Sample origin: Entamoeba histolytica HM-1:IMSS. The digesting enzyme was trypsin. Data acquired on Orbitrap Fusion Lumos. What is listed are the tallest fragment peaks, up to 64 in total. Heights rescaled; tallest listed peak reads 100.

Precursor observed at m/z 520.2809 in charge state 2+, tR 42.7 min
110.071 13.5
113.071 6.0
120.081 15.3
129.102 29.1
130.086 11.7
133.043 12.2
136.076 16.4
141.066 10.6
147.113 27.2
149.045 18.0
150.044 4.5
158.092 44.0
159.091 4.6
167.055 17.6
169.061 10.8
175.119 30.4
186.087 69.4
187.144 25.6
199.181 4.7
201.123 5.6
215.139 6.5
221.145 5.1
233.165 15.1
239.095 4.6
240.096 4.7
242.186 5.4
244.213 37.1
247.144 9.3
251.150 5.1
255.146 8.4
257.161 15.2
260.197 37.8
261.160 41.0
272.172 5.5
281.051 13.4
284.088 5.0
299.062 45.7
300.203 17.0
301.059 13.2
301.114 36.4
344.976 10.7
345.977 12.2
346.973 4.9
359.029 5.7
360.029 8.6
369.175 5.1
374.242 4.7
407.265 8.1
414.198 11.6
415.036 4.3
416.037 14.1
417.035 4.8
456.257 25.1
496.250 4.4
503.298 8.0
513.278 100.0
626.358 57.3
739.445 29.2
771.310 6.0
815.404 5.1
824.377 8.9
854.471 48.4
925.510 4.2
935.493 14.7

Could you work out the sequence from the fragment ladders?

For the precursor at m/z 520.2809 in charge state 2+, the neutral mass is 1038.547 Da.

Here is the y series, read from the C-terminus and starting from water plus a proton (19.018):
y1 175.119: +156.101 = R
y2 272.172: +97.053 = P
y4 456.257: +184.085 = tentatively P + S, order unknown
y5 513.278: +57.021 = G
y6 626.358: +113.080 = L/I
y7 739.445: +113.087 = L/I
y8 854.471: +115.026 = D
y9 925.510: +71.039 = A
MH+ - last y ion: 114.04 = N

Start at 1.007 (a proton) and follow the b series from the N-terminus:
b2 186.087: +185.080 = tentatively A + N, or G + Q, order unknown
b3 301.114: +115.027 = D
b4 414.198: +113.084 = L/I

Putting the steps together: NADLLG[184.085]PR. This is not a full sequence. Any L could be I.

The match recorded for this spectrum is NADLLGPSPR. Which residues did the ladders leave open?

PS weighs 184.085, for the gap of 184.085.
Whole peptide: calculated 1038.546 Da, measured 1038.547.

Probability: 99%
Fragment assignments:
| m/z | ion |
|---|---|
| 158.092 | a2 |
| 169.061 | b2-NH3 |
| 175.119 | y1 |
| 186.087 | b2 |
| 255.146 | y2-NH3 |
| 272.172 | y2 |
| 284.088 | b3-NH3 |
| 301.114 | b3 |
| 414.198 | b4 |
| 456.257 | y4 |
| 496.250 | y5-NH3 |
| 513.278 | y5 |
| 626.358 | y6 |
| 739.445 | y7 |
| 854.471 | y8 |
| 925.510 | y9 |